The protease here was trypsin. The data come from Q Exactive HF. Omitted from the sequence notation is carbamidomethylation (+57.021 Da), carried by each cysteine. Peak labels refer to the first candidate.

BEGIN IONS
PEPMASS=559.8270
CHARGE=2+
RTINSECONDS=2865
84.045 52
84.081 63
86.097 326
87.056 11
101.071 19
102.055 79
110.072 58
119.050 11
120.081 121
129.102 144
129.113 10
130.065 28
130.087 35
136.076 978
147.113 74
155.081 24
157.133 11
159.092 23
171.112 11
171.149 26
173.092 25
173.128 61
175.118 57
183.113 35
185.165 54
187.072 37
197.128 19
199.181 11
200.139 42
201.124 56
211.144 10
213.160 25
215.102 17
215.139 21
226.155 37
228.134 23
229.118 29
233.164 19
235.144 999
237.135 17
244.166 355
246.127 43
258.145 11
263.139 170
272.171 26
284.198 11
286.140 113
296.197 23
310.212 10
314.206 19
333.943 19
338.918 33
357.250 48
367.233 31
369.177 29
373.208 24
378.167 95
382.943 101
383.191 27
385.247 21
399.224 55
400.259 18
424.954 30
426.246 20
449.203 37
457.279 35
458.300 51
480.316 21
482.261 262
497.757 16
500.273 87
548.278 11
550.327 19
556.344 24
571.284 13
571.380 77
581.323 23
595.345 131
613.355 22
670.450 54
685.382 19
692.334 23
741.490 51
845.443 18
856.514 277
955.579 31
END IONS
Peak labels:
147.113  y1 +K
244.166  y2 +P
357.250  y3 +I
458.300  y4 +T
571.380  y5 +L
670.450  y6 +V
741.490  y7 +A
856.514  y8 +D
955.579  y9 +V
263.139  b2 +YV
378.167  b3 +D
449.203  b4 +A
129.102  y1-H2O
130.087  y1-NH3
226.155  y2-H2O
235.144  a2
171.112  AV internal
185.165  VL-CO internal
187.072  DA internal
197.128  LT-H2O internal
211.144  IP internal
213.160  VL internal
215.102  VD internal
215.139  LT internal
284.198  AVL internal
286.140  VDA internal
296.197  VLT-H2O internal
314.206  VLT internal
385.247  AVLT internal
399.224  DAVL internal
84.081  Imm-K-NH3
86.097  Imm-L/I
136.076  Imm-Y
Best candidate: YVDAVLTIPK
Certainty: secure
Other candidates: -
Precursor error: +1.0 ppm
Share of listed intensity explained: 68%
Bond coverage: 9 of 9
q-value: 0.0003
Precursor neutral mass: 1117.639 Da